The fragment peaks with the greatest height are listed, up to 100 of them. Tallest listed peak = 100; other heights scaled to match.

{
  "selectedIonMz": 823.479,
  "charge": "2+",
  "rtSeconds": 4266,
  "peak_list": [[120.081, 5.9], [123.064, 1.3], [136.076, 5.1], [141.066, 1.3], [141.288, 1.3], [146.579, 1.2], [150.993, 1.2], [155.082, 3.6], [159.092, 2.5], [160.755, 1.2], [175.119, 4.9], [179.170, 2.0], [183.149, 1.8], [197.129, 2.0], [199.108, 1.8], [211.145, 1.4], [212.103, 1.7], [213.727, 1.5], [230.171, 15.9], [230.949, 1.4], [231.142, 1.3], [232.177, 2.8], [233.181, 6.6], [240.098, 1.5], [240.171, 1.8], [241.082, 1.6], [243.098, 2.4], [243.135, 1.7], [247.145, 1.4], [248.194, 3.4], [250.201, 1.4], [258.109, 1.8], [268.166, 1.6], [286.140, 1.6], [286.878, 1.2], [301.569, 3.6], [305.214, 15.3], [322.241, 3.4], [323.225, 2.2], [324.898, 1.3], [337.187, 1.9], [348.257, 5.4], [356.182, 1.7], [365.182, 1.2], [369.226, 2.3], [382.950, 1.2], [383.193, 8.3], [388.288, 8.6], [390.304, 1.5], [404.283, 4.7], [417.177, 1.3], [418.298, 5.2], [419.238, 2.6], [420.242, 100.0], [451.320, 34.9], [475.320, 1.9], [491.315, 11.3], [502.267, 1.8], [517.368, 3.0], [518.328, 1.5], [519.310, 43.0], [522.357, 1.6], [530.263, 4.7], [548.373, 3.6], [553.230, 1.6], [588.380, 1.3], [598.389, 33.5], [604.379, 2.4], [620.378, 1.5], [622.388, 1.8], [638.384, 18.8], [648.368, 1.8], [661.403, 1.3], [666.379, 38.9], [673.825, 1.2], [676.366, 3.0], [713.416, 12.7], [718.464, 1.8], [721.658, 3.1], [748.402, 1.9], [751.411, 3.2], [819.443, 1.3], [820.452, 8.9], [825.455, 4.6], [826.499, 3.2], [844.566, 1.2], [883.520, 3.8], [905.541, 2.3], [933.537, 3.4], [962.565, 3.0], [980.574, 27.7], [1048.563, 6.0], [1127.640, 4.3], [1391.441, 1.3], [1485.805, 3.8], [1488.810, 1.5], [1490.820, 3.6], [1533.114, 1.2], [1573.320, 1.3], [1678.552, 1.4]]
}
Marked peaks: 451.32 is y1 | 598.39 is y2 | 713.42 is y3 | 826.50 is y4 | 883.52 is y5 | 980.57 is y6 | 1127.64 is y7 | 420.24 is b1 | 519.31 is b2 | 666.38 is b3 | 820.45 is b5 | 933.54 is b6 | 1048.56 is b7 | 962.57 is y6-H2O | 648.37 is b3-H2O | 491.32 is a2 | 638.38 is a3 | 905.54 is a6 | 155.08 is PG internal | 247.15 is VF internal | 268.17 is PGI internal | 286.14 is GID internal | 383.19 is PGID internal | 530.26 is PGIDF internal | 120.08 is imm(F) | 305.21 is intact tag
Interpretation: [+304.2071]-DVFPGIDFK[+304.2071] (confidence 99%)
Modifications: a TMTpro tag on the N-terminus and a TMTpro tag on K9
Formula: C66[13C]14H122N12[15N]4O20
Order taken from the database: none

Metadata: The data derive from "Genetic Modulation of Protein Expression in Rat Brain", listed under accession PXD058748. The sample was sourced from Rattus norvegicus. For digestion, trypsin was used. Spectra were recorded on Orbitrap Fusion using HCD fragmentation.